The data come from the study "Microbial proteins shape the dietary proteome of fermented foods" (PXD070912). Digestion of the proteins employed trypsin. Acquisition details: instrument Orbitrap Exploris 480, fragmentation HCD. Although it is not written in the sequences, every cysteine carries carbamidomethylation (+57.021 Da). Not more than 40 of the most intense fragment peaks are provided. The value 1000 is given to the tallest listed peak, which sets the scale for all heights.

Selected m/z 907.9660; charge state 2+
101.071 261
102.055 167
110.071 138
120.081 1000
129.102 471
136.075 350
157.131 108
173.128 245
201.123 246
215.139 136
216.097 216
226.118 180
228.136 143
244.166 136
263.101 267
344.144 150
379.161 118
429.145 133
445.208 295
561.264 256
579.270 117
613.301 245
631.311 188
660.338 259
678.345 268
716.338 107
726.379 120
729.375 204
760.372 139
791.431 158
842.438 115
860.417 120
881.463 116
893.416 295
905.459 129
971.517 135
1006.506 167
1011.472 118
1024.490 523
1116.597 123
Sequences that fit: {"SLSQYVLPAFESVFDL": 0.75}
Measured neutral mass: 1813.917 Da
Peak annotations: 120.081 -> imm(F); 1024.490 -> y_9; 136.075 -> imm(Y); 445.208 -> internal PAFE; 678.345 -> b_6; 263.101 -> internal FD; 101.071 -> imm(Q); 660.338 -> b_6-H2O; 561.264 -> b_5-H2O; 201.123 -> b_2; 173.128 -> a_2; 216.097 -> internal SQ; 631.311 -> internal PAFESV; 102.055 -> imm(E); 791.431 -> b_7; 379.161 -> internal SQY; 579.270 -> b_5